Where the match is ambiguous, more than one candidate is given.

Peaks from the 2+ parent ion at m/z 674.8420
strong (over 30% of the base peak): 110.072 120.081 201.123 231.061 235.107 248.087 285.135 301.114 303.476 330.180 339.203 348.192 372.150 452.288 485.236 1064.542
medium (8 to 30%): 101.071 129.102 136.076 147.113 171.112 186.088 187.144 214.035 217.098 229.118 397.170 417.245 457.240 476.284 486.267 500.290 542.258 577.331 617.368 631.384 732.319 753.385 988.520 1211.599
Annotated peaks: b3-H2O (330.180), immonium F (120.081), y2 (248.087), int AGQD (372.150), y2-NH3 (231.061), b3 (348.192), int GQD (301.114), b2 (235.107), y7 (732.319), b10 (988.520), b6 (617.368), b5-H2O (486.267), b2-H2O (217.098), immonium Q (101.071)
ID: FSLVGIAGQDLND (90%)
Matched intensity: 44% | Bonds covered: 5 of 12 | Measured neutral mass: 1347.669 Da | Specificity: one end was not made by the enzyme

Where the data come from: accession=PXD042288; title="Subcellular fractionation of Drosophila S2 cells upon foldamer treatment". Biological source: Drosophila melanogaster. Conditions of this sample: material: cultured cells; medium: Schneider's Drosophila medium; time: 48 h. Proteolysis was carried out with trypsin. Instrument: Q Exactive HF (fragmentation by HCD).